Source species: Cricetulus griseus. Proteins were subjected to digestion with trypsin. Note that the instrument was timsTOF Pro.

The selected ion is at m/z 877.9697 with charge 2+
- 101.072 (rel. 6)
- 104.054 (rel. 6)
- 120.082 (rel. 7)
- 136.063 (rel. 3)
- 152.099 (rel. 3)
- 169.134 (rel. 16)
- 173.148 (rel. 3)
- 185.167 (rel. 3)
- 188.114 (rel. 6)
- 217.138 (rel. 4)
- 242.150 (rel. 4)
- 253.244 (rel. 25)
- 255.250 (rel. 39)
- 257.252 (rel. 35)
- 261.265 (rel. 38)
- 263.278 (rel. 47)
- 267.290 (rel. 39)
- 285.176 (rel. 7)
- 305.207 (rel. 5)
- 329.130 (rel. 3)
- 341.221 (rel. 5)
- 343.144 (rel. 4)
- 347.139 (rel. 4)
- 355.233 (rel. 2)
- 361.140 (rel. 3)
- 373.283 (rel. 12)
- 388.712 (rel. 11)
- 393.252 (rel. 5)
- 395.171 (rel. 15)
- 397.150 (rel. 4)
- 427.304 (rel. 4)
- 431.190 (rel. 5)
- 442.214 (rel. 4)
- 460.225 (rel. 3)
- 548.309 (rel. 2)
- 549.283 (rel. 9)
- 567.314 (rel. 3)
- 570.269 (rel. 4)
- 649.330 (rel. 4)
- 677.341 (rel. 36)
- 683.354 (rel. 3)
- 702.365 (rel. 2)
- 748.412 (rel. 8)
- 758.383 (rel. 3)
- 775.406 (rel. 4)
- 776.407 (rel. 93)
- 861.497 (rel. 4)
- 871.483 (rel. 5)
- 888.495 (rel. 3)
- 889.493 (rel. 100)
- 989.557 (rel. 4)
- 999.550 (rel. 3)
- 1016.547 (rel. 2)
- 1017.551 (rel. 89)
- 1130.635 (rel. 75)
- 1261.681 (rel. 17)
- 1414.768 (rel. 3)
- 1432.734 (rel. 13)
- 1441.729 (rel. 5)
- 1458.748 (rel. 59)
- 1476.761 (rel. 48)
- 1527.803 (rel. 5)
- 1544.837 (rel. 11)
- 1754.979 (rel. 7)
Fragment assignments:
549.283 b2
677.341 b3
776.407 b4
889.493 b5
1017.551 b6
1130.635 b7
1261.681 b8
1476.761 b10
871.483 b5-18
999.550 b6-18
1458.748 b10-18
748.412 a4
861.497 a5
989.557 a6
242.150 int. IQ
329.130 int. MNT-18
347.139 int. MNT
355.233 int. IQL
460.225 int. LMNT
101.072 imm. Q
104.054 imm. M
120.082 imm. F
Potential peptides:
1. [TMTpro]-EDQVIQLMNTIF (prob. 99%)
Elemental formula: C72[13C]7H128N16[15N]2O24S | Theoretical neutral mass: 1753.9245 Da | Error: +0.2 ppm | Intensity explained: 58% | Backbone bonds with an ion: 8 of 11 | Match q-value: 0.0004 | Precursor neutral mass: 1753.925 Da | Order not fixed by the main ion series: E1-D2, N9-T10, I11-F12